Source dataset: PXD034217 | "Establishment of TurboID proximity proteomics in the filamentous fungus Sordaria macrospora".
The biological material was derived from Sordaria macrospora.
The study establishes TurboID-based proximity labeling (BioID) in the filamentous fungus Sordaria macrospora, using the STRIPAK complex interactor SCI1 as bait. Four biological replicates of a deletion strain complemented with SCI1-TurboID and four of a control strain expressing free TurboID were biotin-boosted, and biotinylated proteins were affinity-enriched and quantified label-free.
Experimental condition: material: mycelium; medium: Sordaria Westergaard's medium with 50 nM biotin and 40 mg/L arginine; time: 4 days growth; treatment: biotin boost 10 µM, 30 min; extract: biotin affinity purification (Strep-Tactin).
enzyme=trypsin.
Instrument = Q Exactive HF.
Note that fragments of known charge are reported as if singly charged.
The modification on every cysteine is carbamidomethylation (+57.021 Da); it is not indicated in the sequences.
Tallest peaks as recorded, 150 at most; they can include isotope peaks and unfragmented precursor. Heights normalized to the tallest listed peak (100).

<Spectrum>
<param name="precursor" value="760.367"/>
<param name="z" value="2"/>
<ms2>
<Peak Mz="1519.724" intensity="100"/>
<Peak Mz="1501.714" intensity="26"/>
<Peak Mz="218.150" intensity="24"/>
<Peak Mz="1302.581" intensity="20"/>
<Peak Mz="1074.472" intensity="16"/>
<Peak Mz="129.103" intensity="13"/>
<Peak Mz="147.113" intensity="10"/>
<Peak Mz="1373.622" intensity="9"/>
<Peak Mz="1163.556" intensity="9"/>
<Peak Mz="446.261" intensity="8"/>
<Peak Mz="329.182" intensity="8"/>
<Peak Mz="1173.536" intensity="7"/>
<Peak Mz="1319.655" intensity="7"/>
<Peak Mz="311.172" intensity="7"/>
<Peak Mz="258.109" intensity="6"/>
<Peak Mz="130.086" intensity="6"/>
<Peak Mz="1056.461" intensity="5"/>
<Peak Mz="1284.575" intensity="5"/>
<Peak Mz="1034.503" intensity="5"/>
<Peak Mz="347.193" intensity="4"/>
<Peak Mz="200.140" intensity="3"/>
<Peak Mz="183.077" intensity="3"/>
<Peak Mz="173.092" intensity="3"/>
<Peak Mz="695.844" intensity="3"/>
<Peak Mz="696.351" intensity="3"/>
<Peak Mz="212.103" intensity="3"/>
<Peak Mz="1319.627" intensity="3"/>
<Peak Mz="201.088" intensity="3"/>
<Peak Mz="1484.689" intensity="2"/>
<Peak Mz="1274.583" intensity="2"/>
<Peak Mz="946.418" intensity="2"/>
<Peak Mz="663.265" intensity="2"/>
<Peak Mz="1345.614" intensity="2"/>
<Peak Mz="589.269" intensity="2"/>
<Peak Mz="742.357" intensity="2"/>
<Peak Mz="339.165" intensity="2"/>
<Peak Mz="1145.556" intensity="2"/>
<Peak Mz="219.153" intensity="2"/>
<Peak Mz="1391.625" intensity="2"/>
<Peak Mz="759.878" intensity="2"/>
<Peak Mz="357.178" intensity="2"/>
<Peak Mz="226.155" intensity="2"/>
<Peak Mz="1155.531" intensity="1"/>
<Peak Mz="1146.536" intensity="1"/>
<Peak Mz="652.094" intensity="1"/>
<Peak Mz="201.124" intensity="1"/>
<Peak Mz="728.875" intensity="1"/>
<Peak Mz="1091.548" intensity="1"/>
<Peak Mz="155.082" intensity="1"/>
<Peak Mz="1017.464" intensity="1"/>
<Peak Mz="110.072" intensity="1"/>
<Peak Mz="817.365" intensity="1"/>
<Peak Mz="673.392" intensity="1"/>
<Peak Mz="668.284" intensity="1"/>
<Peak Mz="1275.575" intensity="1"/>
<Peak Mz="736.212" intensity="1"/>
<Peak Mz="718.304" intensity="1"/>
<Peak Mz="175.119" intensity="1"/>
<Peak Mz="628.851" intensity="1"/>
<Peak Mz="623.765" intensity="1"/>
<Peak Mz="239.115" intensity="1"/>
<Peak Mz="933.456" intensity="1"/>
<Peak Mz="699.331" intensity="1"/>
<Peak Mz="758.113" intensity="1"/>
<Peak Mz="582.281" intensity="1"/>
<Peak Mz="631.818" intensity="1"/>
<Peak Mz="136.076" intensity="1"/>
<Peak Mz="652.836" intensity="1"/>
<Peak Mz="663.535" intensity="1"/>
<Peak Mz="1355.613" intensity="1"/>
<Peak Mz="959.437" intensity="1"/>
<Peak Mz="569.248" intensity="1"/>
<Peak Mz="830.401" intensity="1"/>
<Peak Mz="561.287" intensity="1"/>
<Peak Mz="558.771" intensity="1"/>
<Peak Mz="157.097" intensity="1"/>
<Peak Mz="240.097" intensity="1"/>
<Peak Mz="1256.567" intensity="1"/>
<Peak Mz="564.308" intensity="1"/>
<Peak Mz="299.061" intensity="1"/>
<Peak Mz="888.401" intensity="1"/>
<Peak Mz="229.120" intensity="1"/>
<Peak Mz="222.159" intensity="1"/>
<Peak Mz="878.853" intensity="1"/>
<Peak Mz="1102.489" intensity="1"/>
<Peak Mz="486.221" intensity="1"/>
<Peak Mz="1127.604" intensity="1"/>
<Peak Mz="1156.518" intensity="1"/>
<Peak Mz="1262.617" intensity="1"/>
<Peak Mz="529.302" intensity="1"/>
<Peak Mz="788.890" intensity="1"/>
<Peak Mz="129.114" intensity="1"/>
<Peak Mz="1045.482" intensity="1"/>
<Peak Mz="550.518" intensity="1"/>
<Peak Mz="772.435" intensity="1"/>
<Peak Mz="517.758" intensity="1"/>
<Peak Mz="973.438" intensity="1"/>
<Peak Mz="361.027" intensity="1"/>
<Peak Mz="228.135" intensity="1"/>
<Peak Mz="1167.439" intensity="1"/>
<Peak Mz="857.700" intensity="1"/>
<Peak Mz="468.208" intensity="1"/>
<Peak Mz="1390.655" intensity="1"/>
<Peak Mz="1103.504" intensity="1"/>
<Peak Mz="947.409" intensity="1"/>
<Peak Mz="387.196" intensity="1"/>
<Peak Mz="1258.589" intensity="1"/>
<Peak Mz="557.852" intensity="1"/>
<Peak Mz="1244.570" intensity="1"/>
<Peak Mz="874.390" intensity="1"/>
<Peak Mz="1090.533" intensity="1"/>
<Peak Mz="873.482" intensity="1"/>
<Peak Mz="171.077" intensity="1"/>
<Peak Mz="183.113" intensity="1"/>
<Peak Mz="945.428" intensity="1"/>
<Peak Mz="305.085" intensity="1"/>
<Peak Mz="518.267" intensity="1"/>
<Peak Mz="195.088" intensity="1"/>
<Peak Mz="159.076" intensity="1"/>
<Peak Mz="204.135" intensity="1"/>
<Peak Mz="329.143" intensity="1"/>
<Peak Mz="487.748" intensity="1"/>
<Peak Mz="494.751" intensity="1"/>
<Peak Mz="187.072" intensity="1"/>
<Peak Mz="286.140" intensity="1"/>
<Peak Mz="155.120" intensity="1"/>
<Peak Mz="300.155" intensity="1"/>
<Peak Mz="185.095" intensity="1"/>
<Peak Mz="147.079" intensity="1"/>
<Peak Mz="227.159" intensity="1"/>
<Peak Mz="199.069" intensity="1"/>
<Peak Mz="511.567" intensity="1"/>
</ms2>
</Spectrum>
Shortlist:
* EAGVETSREDVEAK (confidence 0.99)
Modifications: none
Chemical formula: C61H102N18O27
Cleavages seen: 12 of 13
Protein match: Elongation factor 3 (SMACR_03040, A0A8S8ZNZ7)
Protein positions: 525-538
Precursor neutral mass: 1518.719 Da
Residues whose order the peaks leave open: S7-R8
Annotated peaks:
129.103: y1-H2O+
129.114: imm R
130.086: y1-NH3+
147.113: y1+
157.097: int GV
173.092: a2+
183.077: b2-H2O+
200.140: y2-H2O+
201.088: b2+
201.124: y2-NH3+
218.150: y2+
219.153: y2+ M+1
228.135: int AGV
229.120: int VE
240.097: b3-H2O+
258.109: b3+
286.140: int GVE
300.155: int VEA
329.182: y3-H2O+
339.165: b4-H2O+
347.193: y3+
357.178: b4+
446.261: y4+
468.208: b5-H2O+
486.221: b5+
517.758: y9++
561.287: y5+
582.281: y10++
631.818: y11++
695.844: y13++
696.351: y13++ M+1
830.401: b8+
933.456: y8+
959.437: b9+
1034.503: y9+
1056.461: b10-H2O+
1074.472: b10+
1146.536: y10-NH3+
1155.531: b11-H2O+
1156.518: b11-NH3+
1163.556: y10+
1173.536: b11+
1262.617: y11+
1274.583: a12+
1284.575: b12-H2O+
1302.581: b12+
1319.655: y12+
1355.613: b13-H2O+
1373.622: b13+
1519.724: precursor+